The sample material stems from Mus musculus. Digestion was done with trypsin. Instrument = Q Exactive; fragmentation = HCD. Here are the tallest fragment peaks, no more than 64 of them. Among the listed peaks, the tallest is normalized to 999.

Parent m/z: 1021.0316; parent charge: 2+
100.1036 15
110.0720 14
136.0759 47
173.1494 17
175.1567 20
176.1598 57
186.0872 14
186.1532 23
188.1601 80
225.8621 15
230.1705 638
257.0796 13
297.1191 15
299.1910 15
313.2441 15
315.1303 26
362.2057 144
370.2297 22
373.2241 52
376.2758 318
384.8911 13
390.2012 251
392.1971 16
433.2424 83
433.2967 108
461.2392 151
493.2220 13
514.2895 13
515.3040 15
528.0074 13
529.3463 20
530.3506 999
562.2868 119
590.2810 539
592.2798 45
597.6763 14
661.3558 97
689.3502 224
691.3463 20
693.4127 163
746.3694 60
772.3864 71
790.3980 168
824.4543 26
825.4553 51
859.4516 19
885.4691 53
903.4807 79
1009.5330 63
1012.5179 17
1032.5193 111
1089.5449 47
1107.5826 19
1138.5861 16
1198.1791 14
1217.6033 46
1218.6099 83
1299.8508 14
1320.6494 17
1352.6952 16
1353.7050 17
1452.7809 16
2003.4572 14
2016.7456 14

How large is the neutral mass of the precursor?
Result 2040.049 Da; calc: (m/z − 1.00728) × 2.

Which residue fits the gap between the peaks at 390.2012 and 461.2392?
The distance between the peaks is 71.0380, which fits the residue mass of alanine (A), 71.0371.

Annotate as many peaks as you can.
y1 = 376.2758 | y2 = 433.2967 | y3 = 530.3506 | y4 = 693.4127 | y5 = 824.4543 | y7 = 1009.5330 | y8 = 1138.5861 | b1 = 390.2012 | b2 = 461.2392 | b3 = 590.2810 | b4 = 689.3502 | b5 = 790.3980 | b6 = 903.4807 | b7 = 1032.5193 | b8 = 1089.5449 | b9 = 1217.6033 | b5-H2O = 772.3864 | b6-H2O = 885.4691 | a1 = 362.2057 | a2 = 433.2424 | a3 = 562.2868 | a4 = 661.3558 | precursor-NH3++ = 1012.5179 | int(GQ) = 186.0872 | int(EGQ-H2O) = 297.1191 | int(EGQ) = 315.1303 | immonium Y = 136.0759 | whole tag = 230.1705

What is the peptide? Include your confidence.
[TMT6plex]-C[Carbamidomethyl]AEVTLEGQMYPGK[TMT6plex]
Estimated confidence: 0.99

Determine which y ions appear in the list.
y1, y2, y3, y4, y5, y7 and y8.